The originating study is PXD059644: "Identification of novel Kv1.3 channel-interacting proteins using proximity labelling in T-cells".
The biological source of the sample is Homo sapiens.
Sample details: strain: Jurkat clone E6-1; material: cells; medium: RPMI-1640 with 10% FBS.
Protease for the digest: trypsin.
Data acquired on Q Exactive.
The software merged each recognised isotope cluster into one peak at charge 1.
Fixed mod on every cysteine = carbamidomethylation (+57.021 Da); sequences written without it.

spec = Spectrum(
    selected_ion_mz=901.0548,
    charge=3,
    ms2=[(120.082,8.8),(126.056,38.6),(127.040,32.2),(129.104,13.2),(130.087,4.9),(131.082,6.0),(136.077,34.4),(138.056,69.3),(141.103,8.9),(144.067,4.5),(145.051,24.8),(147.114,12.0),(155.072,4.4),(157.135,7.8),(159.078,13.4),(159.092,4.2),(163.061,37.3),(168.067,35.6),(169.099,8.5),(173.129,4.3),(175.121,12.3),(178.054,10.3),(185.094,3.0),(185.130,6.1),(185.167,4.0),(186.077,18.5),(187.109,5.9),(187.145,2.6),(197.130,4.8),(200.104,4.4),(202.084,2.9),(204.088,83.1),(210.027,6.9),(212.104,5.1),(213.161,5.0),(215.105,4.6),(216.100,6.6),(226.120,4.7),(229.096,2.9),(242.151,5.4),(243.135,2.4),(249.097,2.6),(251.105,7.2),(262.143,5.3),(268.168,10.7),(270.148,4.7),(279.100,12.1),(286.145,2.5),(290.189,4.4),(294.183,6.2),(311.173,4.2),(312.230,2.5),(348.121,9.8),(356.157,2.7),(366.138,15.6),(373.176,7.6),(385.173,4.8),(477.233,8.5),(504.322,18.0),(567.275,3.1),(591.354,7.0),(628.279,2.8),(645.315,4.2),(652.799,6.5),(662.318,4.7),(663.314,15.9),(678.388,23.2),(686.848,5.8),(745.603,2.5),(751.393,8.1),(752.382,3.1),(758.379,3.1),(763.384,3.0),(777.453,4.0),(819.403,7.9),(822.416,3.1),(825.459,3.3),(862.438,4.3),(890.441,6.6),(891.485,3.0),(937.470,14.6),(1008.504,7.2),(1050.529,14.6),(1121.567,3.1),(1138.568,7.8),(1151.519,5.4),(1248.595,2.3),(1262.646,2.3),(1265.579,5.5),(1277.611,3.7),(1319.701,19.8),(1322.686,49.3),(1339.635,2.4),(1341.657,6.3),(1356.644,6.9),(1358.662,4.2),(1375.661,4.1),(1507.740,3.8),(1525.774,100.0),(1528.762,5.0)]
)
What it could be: {"ALSCN(HexNAc2Hex6)VSSPIFK": "strong"}
Modifications: an N-glycan of composition HexNAc2Hex6 on N5
Calculated monoisotopic mass: 2700.1457 Da
Error: -1.2 ppm
Intensity explained: 48%
Cleavages seen: 7 of 11
Protein's organism: Homo sapiens
Residues whose order the peaks leave open: A1-L2, S3-N5, P9-I10
Peaks accounted for: 147.114: y1; 294.183: y2; 504.322: y4; 591.354: y5; 678.388: y6; 777.453: y7; 1138.568: y10; 185.130: b2; 645.315: b6; 129.104: y1-18; 130.087: y1-17; 628.279: b6-17; 157.135: a2; 138.056: HexNAc fragment oxonium; 144.067: HexNAc fragment oxonium; 168.067: HexNAc-2H2O oxonium; 186.077: HexNAc-H2O oxonium; 204.088: HexNAc oxonium; 366.138: HexHexNAc oxonium; 763.384: Y1^2; 1322.686: Y0; 1525.774: Y1; 169.099: int VS-18; 185.094: int SP; 187.109: int VS; 120.082: imm F